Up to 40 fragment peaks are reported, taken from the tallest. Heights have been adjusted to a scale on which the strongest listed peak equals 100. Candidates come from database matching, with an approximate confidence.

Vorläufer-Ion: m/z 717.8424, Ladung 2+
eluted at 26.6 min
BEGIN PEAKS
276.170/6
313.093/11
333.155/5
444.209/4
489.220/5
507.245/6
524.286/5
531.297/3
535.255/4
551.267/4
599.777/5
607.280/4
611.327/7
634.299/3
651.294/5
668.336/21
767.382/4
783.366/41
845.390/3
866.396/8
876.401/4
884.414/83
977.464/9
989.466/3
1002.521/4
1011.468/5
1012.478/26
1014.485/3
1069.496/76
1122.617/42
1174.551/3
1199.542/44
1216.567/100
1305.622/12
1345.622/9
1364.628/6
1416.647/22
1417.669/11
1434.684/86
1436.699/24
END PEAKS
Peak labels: 276.170 = y2, 524.286 = y4, 611.327 = y5, 668.336 = y6, 783.366 = y7, 884.414 = y8, 1012.478 = y9, 1069.496 = y10, 535.255 = y10^2, 1216.567 = y11, 551.267 = b5, 866.396 = y8-H2O, 1199.542 = y11-NH3, 599.777 = y11-H2O^2, 1345.622 = y12-H2O, 634.299 = b6-H2O, 333.155 = int(FGQ)
Leading candidate: AFFGQTDGSFTTR (high, 99%)
Mods: none
Chemical formula: C64H91N17O21
Error: +8.8 ppm
Matched intensity: 62%
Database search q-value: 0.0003

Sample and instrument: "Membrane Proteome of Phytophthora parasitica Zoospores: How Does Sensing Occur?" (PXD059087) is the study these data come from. The sample was prepared from Phytophthora nicotianae. Conditions of this sample: material: zoospore flagella membrane fraction; time: zoospore stage; medium: V8 liquid medium, then 2% water agar for 7 days, zoospores released in water; extract: membrane-enriched (Mem-PER), SDS-PAGE gel band in-gel tryptic digest. Protease: trypsin. The data come from timsTOF Pro.